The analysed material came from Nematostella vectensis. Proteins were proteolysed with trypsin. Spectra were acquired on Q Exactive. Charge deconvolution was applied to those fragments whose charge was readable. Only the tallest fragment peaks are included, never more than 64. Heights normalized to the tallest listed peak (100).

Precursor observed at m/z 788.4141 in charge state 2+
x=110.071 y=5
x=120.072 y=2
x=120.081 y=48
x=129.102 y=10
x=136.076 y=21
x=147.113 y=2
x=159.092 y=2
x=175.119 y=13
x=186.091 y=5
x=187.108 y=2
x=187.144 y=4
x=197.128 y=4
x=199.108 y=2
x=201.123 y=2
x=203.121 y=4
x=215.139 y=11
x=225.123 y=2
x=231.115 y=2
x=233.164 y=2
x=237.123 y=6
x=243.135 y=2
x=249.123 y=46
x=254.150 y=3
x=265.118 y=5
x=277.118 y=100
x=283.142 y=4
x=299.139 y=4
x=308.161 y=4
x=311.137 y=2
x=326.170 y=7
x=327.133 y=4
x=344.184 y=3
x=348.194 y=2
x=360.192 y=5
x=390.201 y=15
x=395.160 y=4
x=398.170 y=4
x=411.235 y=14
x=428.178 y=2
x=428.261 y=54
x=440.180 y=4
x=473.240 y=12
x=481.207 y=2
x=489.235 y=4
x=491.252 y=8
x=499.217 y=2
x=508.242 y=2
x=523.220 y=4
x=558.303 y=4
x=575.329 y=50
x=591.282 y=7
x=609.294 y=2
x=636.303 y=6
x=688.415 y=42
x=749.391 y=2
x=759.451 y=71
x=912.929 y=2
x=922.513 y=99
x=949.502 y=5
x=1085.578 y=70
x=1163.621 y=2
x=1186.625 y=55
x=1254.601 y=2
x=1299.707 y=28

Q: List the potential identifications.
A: FELTYYALFPGVR
Confidence: 99%

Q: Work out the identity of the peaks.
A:
immonium F 120.081
immonium Y 136.076
y1 175.119
int LT-CO 187.144
int LT-H2O 197.128
int LT 215.139
int EL-H2O 225.123
int TY-CO 237.123
int EL 243.135
a2 249.123
int PGV 254.150
int TY 265.118
b2 277.118
int YY-CO 299.139
int ELT-H2O 326.170
int YY 327.133
int ELT 344.184
int YAL 348.194
b3 390.201
int YYA 398.170
y4-NH3 411.235
y4 428.261
b4-H2O 473.240
b4 491.252
int TYYA 499.217
y5-NH3 558.303
y5 575.329
b5-H2O 636.303
y6 688.415
y7 759.451
y8 922.513
y9 1085.578
y10 1186.625
y11 1299.707

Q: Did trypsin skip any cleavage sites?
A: It has none.

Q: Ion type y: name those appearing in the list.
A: y1, y4, y5, y6, y7, y8, y9, y10 and y11.